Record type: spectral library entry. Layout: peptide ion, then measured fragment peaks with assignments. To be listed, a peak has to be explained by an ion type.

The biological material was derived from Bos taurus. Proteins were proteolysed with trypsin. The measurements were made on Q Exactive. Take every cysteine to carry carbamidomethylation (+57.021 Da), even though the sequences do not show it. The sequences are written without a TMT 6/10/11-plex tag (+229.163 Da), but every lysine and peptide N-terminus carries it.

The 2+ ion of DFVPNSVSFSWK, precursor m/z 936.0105
120.08;0.14 Imm-F
159.09;0.08 Imm-W
212.10;0.08 int. PN
230.17;0.68 tag ion
281.12;0.06 int. PNS-H2O
299.14;0.09 int. PNS
344.20;0.03 int. FVP
345.20;0.65 b1
376.28;0.38 y1
398.20;0.04 int. VPNS
464.27;0.32 a2
492.27;1.00 b2
562.35;0.20 y2
563.34;0.35 a3
591.33;0.86 b3
649.39;0.23 y3
796.46;0.10 y4
802.43;0.05 b5
871.46;0.03 b6-H2O
883.49;0.23 y5
889.46;0.07 b6
927.01;0.06 p-H2O++
927.50;0.07 p-NH3++
982.55;0.10 y6
988.53;0.06 b7
1069.59;0.07 y7
1075.56;0.05 b8
1183.63;0.04 y8
1263.65;0.03 y9-NH3
1280.68;0.67 y9
1309.66;0.04 b10
1379.76;0.05 y10
1526.82;0.03 y11
Chance of being right: 0.99

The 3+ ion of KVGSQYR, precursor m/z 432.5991
101.07;0.10 Imm-Q
112.09;0.27 Imm-R-NH3
136.08;0.80 Imm-Y
158.09;0.39 y1-NH3
175.12;1.00 y1
230.17;0.68 tag ion
294.22;0.22 b1++
321.15;0.17 y2-NH3
338.18;0.08 y2
343.75;0.09 b2++
372.26;0.17 b3++
406.77;0.07 b4-H2O++
415.78;0.32 b4++
426.60;0.09 p-H2O+++
426.93;0.05 p-NH3+++
466.24;0.05 y3
470.80;0.10 b5-H2O++
479.81;0.57 b5++
552.82;0.06 b6-NH3++
610.29;0.23 y5
709.36;0.23 y6
Chance of being right: 0.99